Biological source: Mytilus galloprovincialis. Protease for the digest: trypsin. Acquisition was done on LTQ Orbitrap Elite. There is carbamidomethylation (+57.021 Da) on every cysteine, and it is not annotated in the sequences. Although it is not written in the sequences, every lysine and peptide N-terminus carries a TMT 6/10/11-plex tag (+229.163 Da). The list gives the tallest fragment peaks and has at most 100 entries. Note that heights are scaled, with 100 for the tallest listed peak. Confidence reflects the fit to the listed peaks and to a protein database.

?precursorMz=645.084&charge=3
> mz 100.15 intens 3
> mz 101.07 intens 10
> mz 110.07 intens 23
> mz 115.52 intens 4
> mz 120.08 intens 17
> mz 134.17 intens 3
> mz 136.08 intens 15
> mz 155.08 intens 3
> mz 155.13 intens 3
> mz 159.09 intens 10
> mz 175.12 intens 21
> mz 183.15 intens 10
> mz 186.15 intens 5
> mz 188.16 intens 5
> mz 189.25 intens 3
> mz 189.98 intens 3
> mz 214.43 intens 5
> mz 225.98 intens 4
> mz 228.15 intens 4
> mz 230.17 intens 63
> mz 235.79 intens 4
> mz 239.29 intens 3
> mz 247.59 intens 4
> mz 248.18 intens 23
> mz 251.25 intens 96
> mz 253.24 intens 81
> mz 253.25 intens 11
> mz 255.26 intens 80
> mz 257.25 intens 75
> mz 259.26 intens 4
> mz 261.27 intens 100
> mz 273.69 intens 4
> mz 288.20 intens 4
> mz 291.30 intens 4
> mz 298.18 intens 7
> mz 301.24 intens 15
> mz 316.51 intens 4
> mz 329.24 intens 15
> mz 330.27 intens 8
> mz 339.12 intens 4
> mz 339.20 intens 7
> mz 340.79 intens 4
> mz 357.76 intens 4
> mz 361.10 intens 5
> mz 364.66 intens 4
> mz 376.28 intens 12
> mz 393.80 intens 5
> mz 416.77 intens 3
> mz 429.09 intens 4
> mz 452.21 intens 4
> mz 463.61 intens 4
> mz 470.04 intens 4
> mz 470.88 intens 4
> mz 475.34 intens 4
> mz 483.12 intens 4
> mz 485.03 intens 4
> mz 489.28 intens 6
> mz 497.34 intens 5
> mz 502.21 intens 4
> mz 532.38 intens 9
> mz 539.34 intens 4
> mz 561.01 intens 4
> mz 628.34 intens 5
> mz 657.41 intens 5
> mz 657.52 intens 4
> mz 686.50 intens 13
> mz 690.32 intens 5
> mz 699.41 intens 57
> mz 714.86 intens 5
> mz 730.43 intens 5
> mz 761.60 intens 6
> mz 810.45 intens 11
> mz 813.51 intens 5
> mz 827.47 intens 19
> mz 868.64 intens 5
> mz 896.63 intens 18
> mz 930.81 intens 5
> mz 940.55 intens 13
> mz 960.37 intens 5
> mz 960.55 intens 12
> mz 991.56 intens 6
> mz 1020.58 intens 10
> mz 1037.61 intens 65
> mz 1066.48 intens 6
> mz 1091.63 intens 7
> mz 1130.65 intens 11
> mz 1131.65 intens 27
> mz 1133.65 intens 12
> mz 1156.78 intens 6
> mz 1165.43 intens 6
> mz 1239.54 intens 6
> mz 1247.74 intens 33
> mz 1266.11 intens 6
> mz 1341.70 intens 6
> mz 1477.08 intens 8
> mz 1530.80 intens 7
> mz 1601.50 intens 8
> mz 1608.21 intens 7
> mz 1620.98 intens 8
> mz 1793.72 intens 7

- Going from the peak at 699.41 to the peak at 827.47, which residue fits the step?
  The distance between the peaks is 128.06, which fits the residue mass of glutamine (Q), 128.06.

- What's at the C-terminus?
  The residue is arginine (R).

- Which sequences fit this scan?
  VKPLPIQPLSVQR (99%)

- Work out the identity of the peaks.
  m/z 101.07: immonium Q
m/z 175.12: y1
m/z 230.17: tag ion
m/z 298.18: int(PLS)
m/z 301.24: a1
m/z 329.24: b1
m/z 339.20: int(PIQ)
m/z 489.28: y4
m/z 497.34: b5++
m/z 686.50: b2
m/z 699.41: y6
m/z 810.45: y7-NH3
m/z 827.47: y7
m/z 868.64: a4
m/z 896.63: b4
m/z 940.55: y8
m/z 1020.58: y9-NH3
m/z 1037.61: y9
m/z 1247.74: y11

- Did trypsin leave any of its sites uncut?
  No missed cleavages.

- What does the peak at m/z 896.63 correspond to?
  You are looking at b4 at m/z 896.63, which corresponds to the first 4 residues (VKPL), charge 1+.